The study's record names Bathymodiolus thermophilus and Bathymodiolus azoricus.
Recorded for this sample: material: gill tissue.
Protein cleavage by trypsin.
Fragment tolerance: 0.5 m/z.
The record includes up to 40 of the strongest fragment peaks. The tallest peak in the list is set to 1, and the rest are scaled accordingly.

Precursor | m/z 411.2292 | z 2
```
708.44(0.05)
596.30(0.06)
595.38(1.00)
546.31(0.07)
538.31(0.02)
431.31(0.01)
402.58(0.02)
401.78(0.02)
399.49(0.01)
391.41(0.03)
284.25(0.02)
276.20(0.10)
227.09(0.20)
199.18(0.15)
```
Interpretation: ILGFDTR
Estimated confidence: high
Theoretical neutral mass: 820.4443 Da
Precursor mass error: -0.6 ppm
Precursor neutral mass: 820.444 Da
Order not fixed by the main ion series: T6-R7
Peak annotations: 199.18 is a2, 227.09 is b2, 276.20 is y2, 284.25 is b3, 391.41 is y3, 431.31 is b4, 538.31 is y4, 546.31 is b5, 595.38 is y5, 596.30 is y5 13C, 708.44 is y6